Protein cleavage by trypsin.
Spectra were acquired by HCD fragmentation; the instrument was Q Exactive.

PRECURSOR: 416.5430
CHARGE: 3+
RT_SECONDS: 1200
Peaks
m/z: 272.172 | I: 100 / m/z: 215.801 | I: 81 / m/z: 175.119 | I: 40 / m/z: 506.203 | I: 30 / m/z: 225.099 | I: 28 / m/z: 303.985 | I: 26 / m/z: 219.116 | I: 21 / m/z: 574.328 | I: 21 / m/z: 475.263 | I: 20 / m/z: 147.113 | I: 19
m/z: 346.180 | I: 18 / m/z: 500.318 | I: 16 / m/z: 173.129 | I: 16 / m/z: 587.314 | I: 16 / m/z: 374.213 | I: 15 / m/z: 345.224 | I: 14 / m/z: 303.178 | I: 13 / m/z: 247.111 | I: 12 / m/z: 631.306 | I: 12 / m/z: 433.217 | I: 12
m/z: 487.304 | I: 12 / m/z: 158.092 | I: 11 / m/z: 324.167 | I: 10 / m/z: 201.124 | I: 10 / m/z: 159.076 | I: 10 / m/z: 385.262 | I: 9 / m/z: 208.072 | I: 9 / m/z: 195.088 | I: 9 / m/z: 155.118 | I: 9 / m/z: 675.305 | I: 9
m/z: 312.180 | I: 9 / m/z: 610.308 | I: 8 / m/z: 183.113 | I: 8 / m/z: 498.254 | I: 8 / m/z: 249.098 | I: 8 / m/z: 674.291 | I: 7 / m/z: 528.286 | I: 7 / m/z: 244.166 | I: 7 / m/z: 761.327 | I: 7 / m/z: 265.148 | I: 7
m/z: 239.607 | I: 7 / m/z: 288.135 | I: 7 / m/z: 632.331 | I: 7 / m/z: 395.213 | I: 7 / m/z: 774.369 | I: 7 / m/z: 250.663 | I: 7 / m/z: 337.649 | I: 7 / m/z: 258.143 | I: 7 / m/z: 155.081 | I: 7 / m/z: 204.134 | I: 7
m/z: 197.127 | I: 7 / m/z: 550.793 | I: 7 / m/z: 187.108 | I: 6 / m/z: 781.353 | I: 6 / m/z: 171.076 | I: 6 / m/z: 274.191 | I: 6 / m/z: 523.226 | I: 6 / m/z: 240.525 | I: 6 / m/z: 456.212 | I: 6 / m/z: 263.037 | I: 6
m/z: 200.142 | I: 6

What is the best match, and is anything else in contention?
* RM[Oxidation]DSPASAAAVR (very strong, 99%)

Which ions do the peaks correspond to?
y1-17 (158.092), y1 (175.119), y2 (274.191), b6^2+ (337.649), y3 (345.224), precursor-64^3+ (395.213), y5 (487.304), b4 (506.203), y6 (574.328), b6 (674.291), b7 (761.327)

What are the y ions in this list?
y1, y2, y3, y5 and y6.